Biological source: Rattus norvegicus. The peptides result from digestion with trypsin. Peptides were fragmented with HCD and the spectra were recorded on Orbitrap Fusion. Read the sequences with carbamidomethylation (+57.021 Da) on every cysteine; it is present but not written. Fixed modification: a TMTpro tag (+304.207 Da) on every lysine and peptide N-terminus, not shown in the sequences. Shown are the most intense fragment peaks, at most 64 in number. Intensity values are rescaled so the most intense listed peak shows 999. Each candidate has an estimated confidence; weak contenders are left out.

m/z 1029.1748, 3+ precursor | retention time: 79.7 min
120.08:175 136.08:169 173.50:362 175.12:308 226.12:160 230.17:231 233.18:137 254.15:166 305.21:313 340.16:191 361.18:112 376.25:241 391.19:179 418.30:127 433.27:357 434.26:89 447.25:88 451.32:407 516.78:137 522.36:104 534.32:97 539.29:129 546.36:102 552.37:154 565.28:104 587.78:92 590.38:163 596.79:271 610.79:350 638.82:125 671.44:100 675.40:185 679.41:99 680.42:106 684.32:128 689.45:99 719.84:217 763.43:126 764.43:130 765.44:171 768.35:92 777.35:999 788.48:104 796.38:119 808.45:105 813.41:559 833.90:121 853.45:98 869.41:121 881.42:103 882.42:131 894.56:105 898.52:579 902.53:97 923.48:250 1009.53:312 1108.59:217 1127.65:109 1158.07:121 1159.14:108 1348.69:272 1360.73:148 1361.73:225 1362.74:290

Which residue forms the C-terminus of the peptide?
R, arginine.

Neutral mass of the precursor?
Taking the proton mass 1.00728 off the m/z and then multiplying by 3 gives 3084.503 Da.

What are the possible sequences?
  FQVEDHCFADLAPQNPVPPLDTDR, firm, 98%

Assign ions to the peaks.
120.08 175 Imm-F
136.08 169 unassigned
173.50 362 unassigned
175.12 308 y1
226.12 160 unassigned
230.17 231 unassigned
233.18 137 unassigned
254.15 166 unassigned
305.21 313 whole tag
340.16 191 int. PQN
361.18 112 unassigned
376.25 241 unassigned
391.19 179 y3
418.30 127 unassigned
433.27 357 unassigned
434.26 89 unassigned
447.25 88 unassigned
451.32 407 unassigned
516.78 137 unassigned
522.36 104 unassigned
534.32 97 unassigned
539.29 129 unassigned
546.36 102 unassigned
552.37 154 unassigned
565.28 104 unassigned
587.78 92 unassigned
590.38 163 unassigned
596.79 271 unassigned
610.79 350 b7++
638.82 125 unassigned
671.44 100 unassigned
675.40 185 unassigned
679.41 99 b3
680.42 106 unassigned
684.32 128 b8++
689.45 99 unassigned
719.84 217 b9++
763.43 126 unassigned
764.43 130 unassigned
765.44 171 unassigned
768.35 92 b10-H2O++
777.35 999 b10++
788.48 104 unassigned
796.38 119 y7-NH3
808.45 105 b4
813.41 559 y7
833.90 121 b11++
853.45 98 unassigned
869.41 121 b12++
881.42 103 unassigned
882.42 131 unassigned
894.56 105 unassigned
898.52 579 unassigned
902.53 97 unassigned
923.48 250 b5
1009.53 312 y9
1108.59 217 unassigned
1127.65 109 unassigned
1158.07 121 unassigned
1159.14 108 unassigned
1348.69 272 y12
1360.73 148 unassigned
1361.73 225 unassigned
1362.74 290 unassigned